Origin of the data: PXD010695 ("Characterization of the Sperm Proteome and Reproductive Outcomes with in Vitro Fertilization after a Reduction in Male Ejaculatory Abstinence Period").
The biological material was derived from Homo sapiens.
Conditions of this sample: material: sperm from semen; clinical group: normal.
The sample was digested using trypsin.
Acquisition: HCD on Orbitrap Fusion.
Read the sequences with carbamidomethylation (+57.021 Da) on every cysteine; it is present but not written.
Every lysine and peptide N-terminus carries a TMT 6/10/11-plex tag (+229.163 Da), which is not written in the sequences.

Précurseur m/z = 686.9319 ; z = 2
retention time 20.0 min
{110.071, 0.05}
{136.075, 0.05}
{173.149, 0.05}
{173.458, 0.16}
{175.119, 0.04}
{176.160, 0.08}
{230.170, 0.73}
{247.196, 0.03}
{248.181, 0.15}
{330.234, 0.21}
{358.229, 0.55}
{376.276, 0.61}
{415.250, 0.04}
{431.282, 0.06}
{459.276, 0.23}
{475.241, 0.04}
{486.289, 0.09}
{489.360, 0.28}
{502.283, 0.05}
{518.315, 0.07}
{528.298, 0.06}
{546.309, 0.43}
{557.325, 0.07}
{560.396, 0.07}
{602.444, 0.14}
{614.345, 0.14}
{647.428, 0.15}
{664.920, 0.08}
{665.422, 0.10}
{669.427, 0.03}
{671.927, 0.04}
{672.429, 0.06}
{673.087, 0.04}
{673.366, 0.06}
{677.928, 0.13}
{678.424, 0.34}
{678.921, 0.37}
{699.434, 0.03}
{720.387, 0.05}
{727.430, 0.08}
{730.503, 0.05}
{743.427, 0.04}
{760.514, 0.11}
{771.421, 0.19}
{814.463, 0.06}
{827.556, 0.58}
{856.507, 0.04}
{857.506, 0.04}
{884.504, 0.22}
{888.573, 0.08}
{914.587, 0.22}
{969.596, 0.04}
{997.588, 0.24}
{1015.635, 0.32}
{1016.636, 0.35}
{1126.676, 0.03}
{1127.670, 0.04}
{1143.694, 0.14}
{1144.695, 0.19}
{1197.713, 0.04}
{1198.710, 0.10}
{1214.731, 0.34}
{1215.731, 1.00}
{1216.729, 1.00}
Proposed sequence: QTSPQLLK, confident
Mods: only the fixed ones
Chemical formula: C56[13C]8H111N13[15N]2O17
Mass error: +0.1 ppm
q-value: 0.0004
Species: Homo sapiens
Measured neutral mass: 1371.849 Da
Matched peaks: cleaved tag at 230.170, a(1) at 330.234, b(1) at 358.229, y(1) at 376.276, a(2) at 431.282, b(2) at 459.276, y(2) at 489.360, a(3) at 518.315, b(3)-H2O at 528.298, b(3) at 546.309, y(3) at 602.444, p-H2O 2+ at 677.928, p-NH3 2+ at 678.424, p-NH3 2+ 13C at 678.921, y(4) at 730.503, a(5) at 743.427, b(5) at 771.421, y(5) at 827.556, a(6) at 856.507, a(6) 13C at 857.506, b(6) at 884.504, y(6) at 914.587, a(7) at 969.596, b(7) at 997.588, y(7) at 1015.635, y(7) 13C at 1016.636